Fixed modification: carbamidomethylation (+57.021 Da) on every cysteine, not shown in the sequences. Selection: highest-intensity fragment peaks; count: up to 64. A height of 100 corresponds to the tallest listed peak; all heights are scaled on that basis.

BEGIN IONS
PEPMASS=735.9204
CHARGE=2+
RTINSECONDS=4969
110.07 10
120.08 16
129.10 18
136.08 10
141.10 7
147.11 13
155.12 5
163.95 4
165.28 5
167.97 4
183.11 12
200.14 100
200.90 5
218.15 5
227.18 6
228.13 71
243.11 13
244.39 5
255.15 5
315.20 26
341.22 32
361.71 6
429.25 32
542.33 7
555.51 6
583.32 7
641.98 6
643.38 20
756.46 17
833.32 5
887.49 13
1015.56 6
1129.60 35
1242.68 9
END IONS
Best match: NLINQMLTINPAK selected as M+1
Posterior probability: 90%
Modified residues: none
Chemical formula: C64H112N18O19S
Matched intensity: 79%
Cleavages seen: 11 of 12
Observed mass: 1469.826 Da (M+1 peak)
Order not fixed by the main ion series: N1-L2
Annotated peaks: 129.10 [y1-18]; 147.11 [y1]; 200.14 [a2]; 218.15 [y2]; 227.18 [internal LI]; 228.13 [b2]; 243.11 [internal NQ]; 315.20 [y3]; 341.22 [b3]; 429.25 [y4]; 542.33 [y5]; 583.32 [b5]; 643.38 [y6]; 756.46 [y7]; 887.49 [y8]; 1015.56 [y9]; 1129.60 [y10]; 1242.68 [y11]

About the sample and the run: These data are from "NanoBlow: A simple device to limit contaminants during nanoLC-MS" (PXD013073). The sample is from Mus musculus. Enzyme used for proteolysis: trypsin. Note that the data were acquired on Q Exactive with HCD fragmentation.